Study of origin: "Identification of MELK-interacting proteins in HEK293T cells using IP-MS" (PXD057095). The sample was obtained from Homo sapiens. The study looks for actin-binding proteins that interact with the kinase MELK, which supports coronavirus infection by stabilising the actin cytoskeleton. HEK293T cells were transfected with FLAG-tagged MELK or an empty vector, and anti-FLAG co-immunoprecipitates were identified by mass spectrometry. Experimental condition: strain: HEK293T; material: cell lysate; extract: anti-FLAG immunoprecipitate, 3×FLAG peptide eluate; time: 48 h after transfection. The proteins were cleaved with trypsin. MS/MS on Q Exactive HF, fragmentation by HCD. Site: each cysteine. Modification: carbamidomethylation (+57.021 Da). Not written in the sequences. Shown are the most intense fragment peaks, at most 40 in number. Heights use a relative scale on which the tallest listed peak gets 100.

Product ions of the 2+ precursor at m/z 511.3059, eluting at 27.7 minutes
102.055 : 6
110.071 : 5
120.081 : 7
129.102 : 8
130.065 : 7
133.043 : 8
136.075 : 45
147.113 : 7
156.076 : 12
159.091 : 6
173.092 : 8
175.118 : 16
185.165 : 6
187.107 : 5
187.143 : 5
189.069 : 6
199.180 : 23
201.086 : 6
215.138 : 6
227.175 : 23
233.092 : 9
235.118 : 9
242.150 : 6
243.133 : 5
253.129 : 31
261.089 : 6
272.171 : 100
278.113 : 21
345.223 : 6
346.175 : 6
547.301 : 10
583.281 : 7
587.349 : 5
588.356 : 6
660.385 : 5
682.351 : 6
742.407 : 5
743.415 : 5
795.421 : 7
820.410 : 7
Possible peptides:
1. ILIVTQTPH	99%
Modified residues: none
Elemental formula: C47H80N12O13
Precursor mass error: +0.5 ppm
Cleavages seen: 5 of 8
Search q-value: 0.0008
Measured neutral mass: 1020.597 Da
Specificity: one end was not made by the enzyme
Annotated peaks: 156.076 is y1, 253.129 is y2, 583.281 is y5, 682.351 is y6, 227.175 is b2, 235.118 is y2-H2O, 199.180 is a2, 110.071 is imm H